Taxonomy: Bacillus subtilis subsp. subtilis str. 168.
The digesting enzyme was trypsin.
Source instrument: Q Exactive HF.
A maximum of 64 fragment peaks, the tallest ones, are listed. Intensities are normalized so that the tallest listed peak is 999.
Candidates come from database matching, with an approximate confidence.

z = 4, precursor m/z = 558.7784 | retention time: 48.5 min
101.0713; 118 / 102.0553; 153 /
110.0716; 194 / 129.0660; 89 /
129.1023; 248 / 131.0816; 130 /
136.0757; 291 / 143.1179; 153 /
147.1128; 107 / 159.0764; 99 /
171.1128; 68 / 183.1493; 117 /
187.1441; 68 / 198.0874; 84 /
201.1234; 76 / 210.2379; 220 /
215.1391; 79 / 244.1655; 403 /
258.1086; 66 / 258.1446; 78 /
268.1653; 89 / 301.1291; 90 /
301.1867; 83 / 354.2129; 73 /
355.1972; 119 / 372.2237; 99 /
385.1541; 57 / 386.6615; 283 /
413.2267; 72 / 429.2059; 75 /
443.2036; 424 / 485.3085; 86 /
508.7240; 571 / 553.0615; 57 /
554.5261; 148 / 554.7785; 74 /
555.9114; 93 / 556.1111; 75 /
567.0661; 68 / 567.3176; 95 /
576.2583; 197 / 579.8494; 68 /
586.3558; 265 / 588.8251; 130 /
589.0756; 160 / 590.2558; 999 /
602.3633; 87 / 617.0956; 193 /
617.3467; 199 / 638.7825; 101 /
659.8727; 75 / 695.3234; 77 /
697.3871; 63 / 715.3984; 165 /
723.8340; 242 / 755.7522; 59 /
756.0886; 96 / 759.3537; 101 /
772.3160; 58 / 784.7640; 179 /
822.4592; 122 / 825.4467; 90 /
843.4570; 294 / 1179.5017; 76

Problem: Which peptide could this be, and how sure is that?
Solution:
1. HYGYNHLMYPIGAETIQPK [near certain]

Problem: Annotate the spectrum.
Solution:
101.0713,imm(Q)
102.0553,imm(E)
110.0716,imm(H)
129.0660,int GA
129.1023,y1-H2O
136.0757,imm(Y)
143.1179,int IG-CO
147.1128,y1
171.1128,int IG
187.1441,int TI-CO
215.1391,int TI
244.1655,y2
258.1086,b6 3+
268.1653,int PIG
301.1291,b2
354.2129,y3-H2O
355.1972,y3-NH3
372.2237,y3
386.6615,b6 2+
413.2267,y8-H2O 2+
443.2036,b7 2+
485.3085,y4
508.7240,b8 2+
554.5261,prec-NH3 4+
554.7785,prec-NH3 4+ isotope
586.3558,y5
590.2558,b9 2+
638.7825,b10 2+
695.3234,b11 2+
697.3871,y6-H2O
715.3984,y6
723.8340,b12 2+
759.3537,b13 2+
772.3160,b6
825.4467,y8-H2O
843.4570,y8
1179.5017,b9

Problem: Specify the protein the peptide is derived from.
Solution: Uncharacterized protein YebA (yebA, P94476), residues 334 to 352.

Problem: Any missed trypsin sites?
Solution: There are none.

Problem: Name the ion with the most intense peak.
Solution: The annotation at m/z 590.2558 is b9 2+, which stands for the first 9 residues (HYGYNHLMY), charge 2+.